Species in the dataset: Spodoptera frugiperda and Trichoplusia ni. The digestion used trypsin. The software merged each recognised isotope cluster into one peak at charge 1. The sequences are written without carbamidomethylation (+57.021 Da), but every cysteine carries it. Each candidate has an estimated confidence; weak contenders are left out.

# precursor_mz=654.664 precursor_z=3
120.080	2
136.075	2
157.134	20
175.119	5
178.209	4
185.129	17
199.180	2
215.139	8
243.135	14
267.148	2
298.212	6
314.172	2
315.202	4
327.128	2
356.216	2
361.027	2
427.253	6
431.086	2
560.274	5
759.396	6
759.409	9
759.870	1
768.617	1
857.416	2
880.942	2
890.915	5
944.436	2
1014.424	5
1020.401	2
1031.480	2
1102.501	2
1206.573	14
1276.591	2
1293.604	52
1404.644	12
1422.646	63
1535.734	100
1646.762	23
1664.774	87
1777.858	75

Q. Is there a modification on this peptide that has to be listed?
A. No reportable modification.

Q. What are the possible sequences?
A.
- ALLELESSASSDEAVRER	0.99

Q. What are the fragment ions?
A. a2 (157.134); y1 (175.119); b2 (185.129); internal LE-CO (215.139); internal LE (243.135); b3 (298.212); internal LLE (356.216); b4 (427.253); y10^2 (560.274); y6 (759.409); y7-NH3 (857.416); y8-NH3 (944.436); y9-NH3 (1031.480); y11 (1206.573); y12 (1293.604); y13-H2O (1404.644); y13 (1422.646); y14 (1535.734); y15-H2O (1646.762); y15 (1664.774); y16 (1777.858)

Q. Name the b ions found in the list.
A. b2, b3 and b4.

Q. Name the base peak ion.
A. m/z 1535.734 corresponds to y14, i.e. the last 14 residues (LESSASSDEAVRER), charge 1+.

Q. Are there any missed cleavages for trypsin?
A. 1, namely after R16.

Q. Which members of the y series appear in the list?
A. y1, y6, y10, y11, y12, y13, y14, y15 and y16.